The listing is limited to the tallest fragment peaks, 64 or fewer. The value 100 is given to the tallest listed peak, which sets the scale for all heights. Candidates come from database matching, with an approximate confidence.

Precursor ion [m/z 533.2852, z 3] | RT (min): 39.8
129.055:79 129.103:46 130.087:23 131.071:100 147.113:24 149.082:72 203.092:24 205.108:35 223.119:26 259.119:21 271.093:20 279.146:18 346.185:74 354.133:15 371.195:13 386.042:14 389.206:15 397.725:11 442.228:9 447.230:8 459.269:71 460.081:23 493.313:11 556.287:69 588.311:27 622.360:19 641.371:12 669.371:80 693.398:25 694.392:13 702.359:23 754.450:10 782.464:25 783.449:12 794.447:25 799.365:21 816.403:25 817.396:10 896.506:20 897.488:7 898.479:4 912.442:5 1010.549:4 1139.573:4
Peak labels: y3 +GNR = 346.185, y4 +L = 459.269, y5 +E = 588.311, y6 +N = 702.359, y7 +N = 816.403, b5 = 556.287, b6 +I = 669.371, b7 +L = 782.464, b8 +N = 896.506, b9 +N = 1010.549, b10 +E = 1139.573, y7-NH3 = 799.365, y8-NH3 = 912.442
Sequences that fit:
1) NGRVEILNNELGNR: 99%
Mods: none | Intensity explained: 38% | Organism: Plasmodium falciparum | Order not shown by the fragments: N1-E5, G12-R14

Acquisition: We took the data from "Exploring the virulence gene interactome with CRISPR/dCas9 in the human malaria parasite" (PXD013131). The sample material stems from Plasmodium falciparum 3D7. Recorded for this sample: strain: 3D7. The digestion used trypsin. Spectra from Q Exactive HF-X, fragmentation method HCD.